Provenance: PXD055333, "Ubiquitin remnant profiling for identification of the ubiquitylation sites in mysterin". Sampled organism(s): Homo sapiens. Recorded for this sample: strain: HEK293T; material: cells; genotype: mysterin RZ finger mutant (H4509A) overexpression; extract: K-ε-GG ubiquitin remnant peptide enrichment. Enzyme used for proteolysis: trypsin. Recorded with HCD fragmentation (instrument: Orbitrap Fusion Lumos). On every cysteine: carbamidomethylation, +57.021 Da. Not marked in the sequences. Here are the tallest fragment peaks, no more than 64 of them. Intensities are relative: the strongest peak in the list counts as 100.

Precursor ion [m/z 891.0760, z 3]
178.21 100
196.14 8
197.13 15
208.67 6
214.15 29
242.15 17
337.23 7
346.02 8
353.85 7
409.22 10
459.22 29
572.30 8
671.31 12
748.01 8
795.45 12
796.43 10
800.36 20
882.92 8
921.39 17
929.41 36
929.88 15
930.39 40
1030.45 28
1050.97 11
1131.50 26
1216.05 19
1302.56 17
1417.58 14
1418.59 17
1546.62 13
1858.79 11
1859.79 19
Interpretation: QLISEK(gg)PSQEDGNTTEEFDSFR - 0.99
Precursor mass error: +0.6 ppm; Backbone bonds with an ion: 12 of 21; Protein's organism: Homo sapiens; Order taken from the database: Q1-L2, I3-E5, P7-Q9, G12-N13, F18-D19, S20-R22
Interpreted peaks: 409.22 y3, 671.31 y5, 800.36 y6, 929.41 y7, 1030.45 y8, 1131.50 y9, 1302.56 y11, 1417.58 y12, 1546.62 y13, 1858.79 y16, 929.88 y16^2, 1050.97 y17^2, 242.15 b2, 921.39 y16-NH3^2, 337.23 b3-H2O, 795.45 b6-H2O, 796.43 b6-NH3, 214.15 a2, 459.22 internal SEK(gg), 572.30 internal ISEK(gg), 1418.59 y12 iso1, 1859.79 y16 iso1